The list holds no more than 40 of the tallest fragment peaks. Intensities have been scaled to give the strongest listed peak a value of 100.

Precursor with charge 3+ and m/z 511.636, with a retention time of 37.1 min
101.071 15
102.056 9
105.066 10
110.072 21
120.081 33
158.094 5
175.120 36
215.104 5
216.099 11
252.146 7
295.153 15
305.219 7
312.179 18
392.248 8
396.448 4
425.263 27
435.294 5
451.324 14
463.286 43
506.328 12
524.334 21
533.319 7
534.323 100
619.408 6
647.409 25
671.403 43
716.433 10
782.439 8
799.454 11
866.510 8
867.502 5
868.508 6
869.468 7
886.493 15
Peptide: [+304.2071]-SAALSQFVIHR (prob. 99%)
Modifications: a TMTpro tag on the N-terminus | Molecular formula: C63[13C]7H114N18[15N]2O18 | Monoisotopic mass: 1531.8796 Da | Matched intensity: 86% | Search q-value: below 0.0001 | Measured neutral mass: 1531.886 Da | Stretches of unproven order: none
Matched peaks: 534.323 (b3), 671.403 (y5), 463.286 (b2), 175.120 (y1), 120.081 (imm F), 425.263 (y3), 647.409 (b4), 524.334 (y4), 110.072 (imm H), 312.179 (y2), 886.493 (y7), 101.071 (imm Q), 295.153 (y2-NH3), 506.328 (a3), 216.099 (int(SQ)), 799.454 (y6), 716.433 (b5-H2O), 392.248 (b1), 782.439 (y6-NH3), 869.468 (y7-NH3), 619.408 (a4), 158.094 (y1-NH3), 435.294 (a2)

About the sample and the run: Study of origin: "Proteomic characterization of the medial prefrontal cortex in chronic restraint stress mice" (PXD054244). Sample organism: Mus musculus. Experimental condition: material: medial prefrontal cortex. The digestion used trypsin. Source instrument: Orbitrap Fusion Lumos.